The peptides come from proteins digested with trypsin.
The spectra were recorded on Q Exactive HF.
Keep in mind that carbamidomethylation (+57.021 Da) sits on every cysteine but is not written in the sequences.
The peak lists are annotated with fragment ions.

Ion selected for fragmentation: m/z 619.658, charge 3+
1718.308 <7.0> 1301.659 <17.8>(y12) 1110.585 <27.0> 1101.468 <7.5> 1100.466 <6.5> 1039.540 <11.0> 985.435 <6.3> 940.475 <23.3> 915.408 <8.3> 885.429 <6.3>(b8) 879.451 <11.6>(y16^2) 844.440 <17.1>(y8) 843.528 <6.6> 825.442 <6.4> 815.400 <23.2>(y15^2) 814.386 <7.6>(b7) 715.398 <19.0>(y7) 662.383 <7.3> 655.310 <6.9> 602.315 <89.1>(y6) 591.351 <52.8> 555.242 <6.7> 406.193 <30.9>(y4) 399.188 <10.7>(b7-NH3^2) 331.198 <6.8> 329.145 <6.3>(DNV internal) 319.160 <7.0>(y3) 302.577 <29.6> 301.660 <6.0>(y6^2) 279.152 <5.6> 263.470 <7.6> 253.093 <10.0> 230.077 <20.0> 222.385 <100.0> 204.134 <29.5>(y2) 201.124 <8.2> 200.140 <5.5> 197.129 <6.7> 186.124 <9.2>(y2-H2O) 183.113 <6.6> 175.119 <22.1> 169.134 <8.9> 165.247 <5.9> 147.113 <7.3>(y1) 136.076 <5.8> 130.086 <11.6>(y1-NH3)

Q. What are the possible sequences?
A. VKDNVEEAKEIPVSDGK
ID confidence: 99%

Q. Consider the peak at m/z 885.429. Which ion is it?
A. That peak, m/z 885.429, is b8: the first 8 residues (VKDNVEEA), charge 1+.

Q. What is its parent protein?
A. MBD domain-containing protein (KK1_000215, A0A151SH04), residues 235 to 251.

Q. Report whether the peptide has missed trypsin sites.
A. 2: after K2 and K9.

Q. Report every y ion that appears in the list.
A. y1, y2, y3, y4, y6, y7, y8, y12, y15 and y16.